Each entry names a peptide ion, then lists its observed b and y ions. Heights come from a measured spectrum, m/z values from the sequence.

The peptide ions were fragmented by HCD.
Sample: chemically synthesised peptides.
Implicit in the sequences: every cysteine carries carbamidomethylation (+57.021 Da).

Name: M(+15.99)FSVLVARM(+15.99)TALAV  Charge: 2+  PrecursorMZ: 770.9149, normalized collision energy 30
118.086	12	y1
189.123	39	y2
295.111	100	b2
382.143	22	b3
481.212	16	b4
534.272	8	b9++
584.796	37	b10++
594.296	16	b5
620.315	25	b11++
676.857	6	b12++
693.364	9	b6
777.429	11	y7
848.466	24	y8
920.502	8	b8
947.534	27	y9
1060.618	31	y10
1159.687	15	y11
1239.622	29	b11
1246.719	26	y12
1352.707	8	b12

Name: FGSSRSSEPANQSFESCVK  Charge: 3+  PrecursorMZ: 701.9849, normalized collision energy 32
147.113	24	y1
205.097	12	b2
246.181	9	y2
385.181	5	y6++
406.212	9	y3
468.215	14	b9++
493.244	38	y4
535.262	8	b5
560.755	7	b11++
622.294	29	b6
624.784	7	b12++
709.326	6	b7
769.355	36	y6
838.369	100	b8
856.387	59	y7
950.429	5	y17++
978.939	8	y18++
984.445	13	y8
1006.459	32	b10
1098.488	14	y9
1120.502	20	b11

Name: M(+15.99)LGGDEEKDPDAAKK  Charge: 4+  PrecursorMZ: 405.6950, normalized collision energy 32
147.113	66	y1
173.626	8	y3++
209.145	76	y4++
261.127	24	b2
275.208	53	y2
315.184	100	y6++
318.148	5	b3
346.245	70	y3
372.698	11	y7++
417.282	81	y4
436.745	14	y8++
453.884	4	y13+++
490.197	6	b5
496.205	8	b9++
501.267	21	y9++
532.309	47	y5
565.788	6	y10++
623.302	11	y11++
629.362	76	y6
651.812	8	y12++
680.323	16	y13++
744.389	23	y7
872.484	6	y8

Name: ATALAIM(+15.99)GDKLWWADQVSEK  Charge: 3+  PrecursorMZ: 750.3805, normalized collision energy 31
147.113	19	y1
173.092	34	b2
244.129	30	b3
276.155	10	y2
357.213	36	b4
363.187	60	y3
428.250	30	b5
462.256	21	y4
481.733	7	y8++
541.334	9	b6
574.772	3	y9++
590.314	34	y5
644.342	4	b12++
695.362	7	y11++
705.341	43	y6
745.391	12	b8
752.875	3	y12++
776.378	93	y7
781.386	19	y13++
854.904	58	y14++
860.418	12	b9
911.446	64	y15++
946.964	73	y16++
962.458	100	y8
988.513	10	b10
1003.506	24	y17++
1039.025	24	y18++
1089.549	3	y19++
1101.597	25	b11
1148.537	46	y9
1261.621	15	y10
1287.677	10	b12
1389.716	3	y11
1561.765	3	y13